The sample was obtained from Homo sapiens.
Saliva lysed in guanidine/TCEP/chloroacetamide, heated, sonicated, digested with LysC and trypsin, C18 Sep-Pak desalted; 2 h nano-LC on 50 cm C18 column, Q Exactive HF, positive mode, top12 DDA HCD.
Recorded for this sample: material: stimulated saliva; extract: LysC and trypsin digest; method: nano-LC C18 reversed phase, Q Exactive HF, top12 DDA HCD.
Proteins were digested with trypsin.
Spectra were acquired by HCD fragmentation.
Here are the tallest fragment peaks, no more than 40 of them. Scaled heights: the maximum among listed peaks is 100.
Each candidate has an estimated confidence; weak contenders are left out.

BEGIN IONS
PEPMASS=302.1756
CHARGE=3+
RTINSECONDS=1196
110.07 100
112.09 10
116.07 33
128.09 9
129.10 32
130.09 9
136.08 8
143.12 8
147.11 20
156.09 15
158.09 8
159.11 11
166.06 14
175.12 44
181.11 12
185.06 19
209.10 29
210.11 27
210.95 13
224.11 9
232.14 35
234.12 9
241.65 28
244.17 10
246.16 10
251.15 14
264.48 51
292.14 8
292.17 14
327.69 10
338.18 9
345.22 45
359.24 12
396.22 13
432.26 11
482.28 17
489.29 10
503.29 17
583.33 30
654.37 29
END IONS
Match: IHATHLGR [99%]
PTMs: none
Monoisotopic mass: 903.5039 Da
Matched intensity: 60%
Backbone bonds with an ion: 7 of 7
Protein match: Protein mab-21-like 4 (MAB21L4, Q08AI8)
Protein's organism: Homo sapiens
Precursor neutral mass: 903.505 Da
Order not shown by the fragments: none
Peak identities: immonium H (110.07) | y7+++ (264.48) | y3 (345.22) | y1 (175.12) | y2 (232.14) | y5 (583.33) | int(HA) (209.10) | y6 (654.37) | y4++ (241.65) | y4 (482.28) | y5++ (292.17) | b2 (251.15) | y7++ (396.22) | int(HA-CO) (181.11) | immonium R-NH3 (112.09) | y6++ (327.69) | y1-NH3 (158.09)